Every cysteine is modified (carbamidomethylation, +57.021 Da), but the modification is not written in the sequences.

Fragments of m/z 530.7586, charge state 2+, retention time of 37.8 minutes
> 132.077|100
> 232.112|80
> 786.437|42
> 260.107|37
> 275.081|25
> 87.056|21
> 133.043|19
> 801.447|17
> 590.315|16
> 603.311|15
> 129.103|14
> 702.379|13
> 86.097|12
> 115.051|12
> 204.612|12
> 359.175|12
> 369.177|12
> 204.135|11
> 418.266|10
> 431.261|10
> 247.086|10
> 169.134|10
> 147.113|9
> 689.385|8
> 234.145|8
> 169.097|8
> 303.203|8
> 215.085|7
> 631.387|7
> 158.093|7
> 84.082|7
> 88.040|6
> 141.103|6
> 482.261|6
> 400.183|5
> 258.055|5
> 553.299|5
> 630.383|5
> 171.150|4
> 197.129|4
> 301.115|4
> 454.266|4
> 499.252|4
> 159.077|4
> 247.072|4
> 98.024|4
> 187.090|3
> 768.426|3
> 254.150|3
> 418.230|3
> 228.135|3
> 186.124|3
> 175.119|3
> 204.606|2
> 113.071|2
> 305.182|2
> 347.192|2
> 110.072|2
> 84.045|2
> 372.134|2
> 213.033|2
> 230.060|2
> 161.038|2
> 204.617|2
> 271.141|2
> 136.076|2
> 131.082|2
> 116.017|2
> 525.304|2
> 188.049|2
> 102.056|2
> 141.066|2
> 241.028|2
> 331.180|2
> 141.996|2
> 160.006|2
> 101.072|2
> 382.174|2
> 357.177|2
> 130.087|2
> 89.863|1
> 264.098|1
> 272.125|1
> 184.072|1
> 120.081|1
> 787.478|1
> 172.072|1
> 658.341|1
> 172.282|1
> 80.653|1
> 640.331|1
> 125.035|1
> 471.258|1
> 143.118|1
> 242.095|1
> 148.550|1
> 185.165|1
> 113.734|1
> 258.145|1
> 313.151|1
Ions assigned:
147.113: y1 +K
234.145: y2 +S
305.182: y3 +A
418.266: y4 +L
590.315: y6 +GD
689.385: y7 +V
786.437: y8 +P
275.081: b2 +NC
372.134: b3 +P
129.103: y1-H2O
130.087: y1-NH3
258.145: y5-H2O 2+
768.426: y8-H2O
258.055: b2-NH3
87.056: a1
247.086: a2
254.150: internal PVG
272.125: internal VGD
357.177: internal GDLA
369.177: internal PVGD
482.261: internal PVGDL
553.299: internal PVGDLA
84.082: immonium K-NH3
86.097: immonium L/I
88.040: immonium D
133.043: immonium C(cam)
Peptide call: NCPVGDLASK
P(correct): 0.99
Mods: only the fixed ones | Molecular formula: C43H73N13O16S | Calculated mass: 1059.5019 Da | Precursor mass error: +0.7 ppm | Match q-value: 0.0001 | Observed mass: 1059.503 Da | Order not shown by the fragments: N1-C2, G5-D6

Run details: Protease for the digest: trypsin. The instrument in this experiment was Q Exactive.